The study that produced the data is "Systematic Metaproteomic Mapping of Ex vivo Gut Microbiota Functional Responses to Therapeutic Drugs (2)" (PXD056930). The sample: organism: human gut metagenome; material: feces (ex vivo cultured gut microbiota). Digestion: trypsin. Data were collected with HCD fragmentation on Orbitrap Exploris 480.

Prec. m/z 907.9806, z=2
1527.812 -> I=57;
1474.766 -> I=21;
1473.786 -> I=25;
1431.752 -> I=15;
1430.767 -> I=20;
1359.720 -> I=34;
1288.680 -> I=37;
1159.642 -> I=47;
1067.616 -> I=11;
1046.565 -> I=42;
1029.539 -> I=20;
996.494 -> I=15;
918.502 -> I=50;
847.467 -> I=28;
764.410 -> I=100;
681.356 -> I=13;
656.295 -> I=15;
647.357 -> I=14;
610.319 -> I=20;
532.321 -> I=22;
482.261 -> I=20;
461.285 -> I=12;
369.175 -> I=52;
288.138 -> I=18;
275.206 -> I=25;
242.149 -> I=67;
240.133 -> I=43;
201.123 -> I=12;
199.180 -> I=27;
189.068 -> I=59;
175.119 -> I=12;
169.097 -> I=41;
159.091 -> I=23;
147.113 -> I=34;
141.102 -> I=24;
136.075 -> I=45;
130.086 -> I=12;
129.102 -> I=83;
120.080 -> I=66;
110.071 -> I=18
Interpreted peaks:
147.113	y1+ +K
275.206	y2+ +K
461.285	y3+ +W
532.321	y4+ +A
647.357	y5+ +D
847.467	y7+ +SI
918.502	y8+ +A
1046.565	y9+ +Q
1159.642	y10+ +L
1288.680	y11+ +E
1359.720	y12+ +A
1430.767	y13+ +A
1527.812	y14+ +P
764.410	y14++
189.068	b2+ +MG
288.138	b3+ +V
656.295	b7+
129.102	y1-H2O+
130.086	y1-NH3+
1029.539	y9-NH3+
141.102	int PA-CO
169.097	int PA
201.123	int SI
240.133	int PAA
242.149	int LQ
369.175	int PAAE
482.261	int PAAEL
610.319	int PAAELQ
159.091	immonium W
Peptide call: MGVPAAELQASIDAWKK
P(correct): 99%
Formula: C81H131N21O24S; Calculated mass: 1813.9397 Da; Matched intensity: 79%; Backbone bonds with an ion: 14 of 16; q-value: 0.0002; Order not fixed by the main ion series: M1-G2, S11-I12